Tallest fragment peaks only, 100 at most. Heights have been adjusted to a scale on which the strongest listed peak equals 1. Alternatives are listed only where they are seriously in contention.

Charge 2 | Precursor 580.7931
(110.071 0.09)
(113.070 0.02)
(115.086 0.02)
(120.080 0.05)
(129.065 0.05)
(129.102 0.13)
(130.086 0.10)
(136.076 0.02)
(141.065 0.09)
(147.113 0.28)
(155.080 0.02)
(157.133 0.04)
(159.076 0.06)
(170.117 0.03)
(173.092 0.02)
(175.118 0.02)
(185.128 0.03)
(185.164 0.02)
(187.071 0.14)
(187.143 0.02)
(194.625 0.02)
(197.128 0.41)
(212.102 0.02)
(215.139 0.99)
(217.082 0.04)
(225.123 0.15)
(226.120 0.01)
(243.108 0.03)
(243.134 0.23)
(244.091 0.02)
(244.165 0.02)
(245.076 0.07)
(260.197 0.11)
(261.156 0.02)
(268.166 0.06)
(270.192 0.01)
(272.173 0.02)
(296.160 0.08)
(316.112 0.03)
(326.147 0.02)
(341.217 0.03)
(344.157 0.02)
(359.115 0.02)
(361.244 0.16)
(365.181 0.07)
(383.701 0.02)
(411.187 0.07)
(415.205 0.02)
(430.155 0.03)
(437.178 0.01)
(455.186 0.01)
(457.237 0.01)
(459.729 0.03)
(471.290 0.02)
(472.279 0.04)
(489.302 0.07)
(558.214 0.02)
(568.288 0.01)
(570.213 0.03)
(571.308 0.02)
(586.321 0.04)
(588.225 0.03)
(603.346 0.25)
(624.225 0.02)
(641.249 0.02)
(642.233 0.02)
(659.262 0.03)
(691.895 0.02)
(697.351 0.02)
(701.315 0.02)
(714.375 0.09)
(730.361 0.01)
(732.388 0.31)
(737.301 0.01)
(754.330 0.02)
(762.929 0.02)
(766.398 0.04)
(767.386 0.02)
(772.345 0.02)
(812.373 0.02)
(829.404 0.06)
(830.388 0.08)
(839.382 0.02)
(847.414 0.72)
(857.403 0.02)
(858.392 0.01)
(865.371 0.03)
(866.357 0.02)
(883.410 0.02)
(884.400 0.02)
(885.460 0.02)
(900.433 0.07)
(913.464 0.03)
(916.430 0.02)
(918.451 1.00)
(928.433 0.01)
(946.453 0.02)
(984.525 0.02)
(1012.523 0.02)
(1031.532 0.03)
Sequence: ELADENQTLK (99%)
Chemical formula: C48H81N13O20
Calculated monoisotopic mass: 1159.5721 Da
Mass error: -0.4 ppm
Share of listed intensity explained: 75%
Cleavages seen: 9 of 9
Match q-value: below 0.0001
Protein: NSFL1 cofactor p47 (Nsfl1c, Q9CZ44)
Residues: 347-356
Protein's organism: Mus musculus
Interpreted peaks:
m/z 129.102: y1-18
m/z 130.086: y1-17
m/z 147.113: y1
m/z 157.133: int. LA-28
m/z 159.076: int. AD-28
m/z 185.128: int. LA
m/z 187.071: int. AD
m/z 215.139: a2
m/z 217.082: int. DE-28
m/z 225.123: b2-18
m/z 243.108: int. NQ
m/z 243.134: b2
m/z 244.091: int. EN
m/z 245.076: int. DE
m/z 260.197: y2
m/z 296.160: b3-18
m/z 316.112: int. ADE
m/z 326.147: int. NQT-18
m/z 344.157: int. NQT
m/z 361.244: y3
m/z 411.187: b4-18
m/z 415.205: y7-18^2
m/z 430.155: int. ADEN
m/z 457.237: int. NQTL
m/z 459.729: y8^2
m/z 471.290: y4-18
m/z 472.279: y4-17
m/z 489.302: y4
m/z 586.321: y5-17
m/z 603.346: y5
m/z 714.375: y6-18
m/z 732.388: y6
m/z 829.404: y7-18
m/z 830.388: y7-17
m/z 847.414: y7
m/z 900.433: y8-18
m/z 918.451: y8
m/z 1031.532: y9

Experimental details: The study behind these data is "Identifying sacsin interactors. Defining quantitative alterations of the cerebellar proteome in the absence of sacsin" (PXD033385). Species in the dataset: Homo sapiens and Mus musculus. Sample conditions: strain: C57BL/6; material: cerebellum; genotype: wild type; extract: whole tissue lysate (8 M urea); method: Orbitrap Exploris 480. Cleavage enzyme: trypsin. Precursor fragmentation: HCD.